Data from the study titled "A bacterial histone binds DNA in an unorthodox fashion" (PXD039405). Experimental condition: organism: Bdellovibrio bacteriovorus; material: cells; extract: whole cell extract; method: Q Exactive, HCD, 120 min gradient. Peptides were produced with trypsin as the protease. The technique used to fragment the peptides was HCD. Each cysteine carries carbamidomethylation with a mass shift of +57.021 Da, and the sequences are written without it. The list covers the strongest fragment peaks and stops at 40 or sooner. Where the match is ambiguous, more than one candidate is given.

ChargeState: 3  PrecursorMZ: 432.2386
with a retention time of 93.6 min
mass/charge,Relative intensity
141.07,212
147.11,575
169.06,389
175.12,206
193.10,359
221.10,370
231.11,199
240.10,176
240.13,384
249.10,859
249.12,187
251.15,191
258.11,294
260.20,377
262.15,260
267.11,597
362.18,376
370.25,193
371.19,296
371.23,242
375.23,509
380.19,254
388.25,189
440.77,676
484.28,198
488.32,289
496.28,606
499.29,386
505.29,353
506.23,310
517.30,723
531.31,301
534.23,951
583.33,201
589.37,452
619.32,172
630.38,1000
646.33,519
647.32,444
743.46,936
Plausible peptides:
1. EGVEHLLEQIK 99%
Elemental formula: C57H95N15O19
Calculated mass: 1293.6929 Da
Bond coverage: 9 of 10
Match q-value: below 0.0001
From protein: Short-chain dehydrogenase (B9G79_03725, A0A1Z3N5I8)
Position in protein: 66-76
Order taken from the database: G2-V3
Explained peaks: {"y5": 630.38, "b5-H2O": 534.23, "y6": 743.46, "int EH-H2O": 249.10, "y4": 517.30, "y7²⁺": 440.77, "y8-H2O²⁺": 496.28, "int EH": 267.11, "y1": 147.11, "b6-H2O": 647.32, "b2-H2O": 169.06, "y4-H2O": 499.29, "y2": 260.20, "int EHL-H2O": 362.18, "y8²⁺": 505.29, "int LEQ": 371.19, "int EQ": 258.11, "int EHL": 380.19, "y3-NH3": 371.23, "y10²⁺": 583.33, "int LLEQ": 484.28, "y3-H2O": 370.25, "int HL": 251.15, "y3": 388.25, "int EQ-H2O": 240.10}